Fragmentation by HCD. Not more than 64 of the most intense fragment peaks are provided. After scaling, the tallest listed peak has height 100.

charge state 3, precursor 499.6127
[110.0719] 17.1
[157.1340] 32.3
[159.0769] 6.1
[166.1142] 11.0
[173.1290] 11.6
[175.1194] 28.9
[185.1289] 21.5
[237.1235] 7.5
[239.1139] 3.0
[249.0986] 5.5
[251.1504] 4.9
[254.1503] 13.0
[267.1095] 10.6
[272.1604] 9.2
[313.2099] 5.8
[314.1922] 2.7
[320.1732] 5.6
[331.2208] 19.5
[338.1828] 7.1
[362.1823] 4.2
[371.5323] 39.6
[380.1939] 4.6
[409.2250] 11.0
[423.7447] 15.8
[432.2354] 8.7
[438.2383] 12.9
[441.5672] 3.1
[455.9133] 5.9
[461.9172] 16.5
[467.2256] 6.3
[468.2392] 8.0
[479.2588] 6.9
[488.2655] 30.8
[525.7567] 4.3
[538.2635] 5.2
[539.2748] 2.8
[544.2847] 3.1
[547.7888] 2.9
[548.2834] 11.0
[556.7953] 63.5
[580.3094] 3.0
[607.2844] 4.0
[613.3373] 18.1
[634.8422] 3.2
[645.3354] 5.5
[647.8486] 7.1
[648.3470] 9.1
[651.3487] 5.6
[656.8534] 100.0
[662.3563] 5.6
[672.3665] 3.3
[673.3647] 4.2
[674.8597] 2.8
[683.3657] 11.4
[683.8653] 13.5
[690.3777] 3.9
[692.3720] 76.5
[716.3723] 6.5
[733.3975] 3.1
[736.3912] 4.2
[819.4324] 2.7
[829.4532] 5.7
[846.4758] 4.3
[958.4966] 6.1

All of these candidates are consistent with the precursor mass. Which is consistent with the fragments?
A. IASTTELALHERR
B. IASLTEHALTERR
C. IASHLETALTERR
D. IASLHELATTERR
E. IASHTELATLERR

Pick D, IASLHELATTERR. b and y ion matches: 9 for A, 9 for B, 13 for C, 15 for D and 9 for E.

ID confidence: 99%
Annotation: 110.0719 -> H immonium, 157.1340 -> a2, 159.0769 -> int. AS, 166.1142 -> y2 2+, 175.1194 -> y1, 185.1289 -> b2, 239.1139 -> int. HE-CO, 249.0986 -> int. HE-H2O, 251.1504 -> int. LH, 254.1503 -> b3-H2O, 267.1095 -> int. HE, 272.1604 -> b3, 313.2099 -> y2-H2O, 314.1922 -> y2-NH3, 320.1732 -> int. SLH-H2O, 331.2208 -> y2, 338.1828 -> int. SLH, 362.1823 -> int. LHE-H2O, 380.1939 -> int. LHE, 409.2250 -> y10 3+, 423.7447 -> y7 2+, 438.2383 -> y11 3+, 461.9172 -> y12 3+, 467.2256 -> int. SLHE, 479.2588 -> y8-H2O 2+, 488.2655 -> y8 2+, 544.2847 -> y4-NH3, 547.7888 -> y9-H2O 2+, 548.2834 -> y9-NH3 2+, 556.7953 -> y9 2+, 613.3373 -> y10 2+, 645.3354 -> y5-NH3, 647.8486 -> y11-H2O 2+, 648.3470 -> y11-H2O 2+ iso1, 651.3487 -> b6, 656.8534 -> y11 2+, 662.3563 -> y5, 683.3657 -> y12-H2O 2+, 683.8653 -> y12-NH3 2+, 692.3720 -> y12 2+, 716.3723 -> y6-NH3, 733.3975 -> y6, 829.4532 -> y7-NH3, 846.4758 -> y7, 958.4966 -> y8-NH3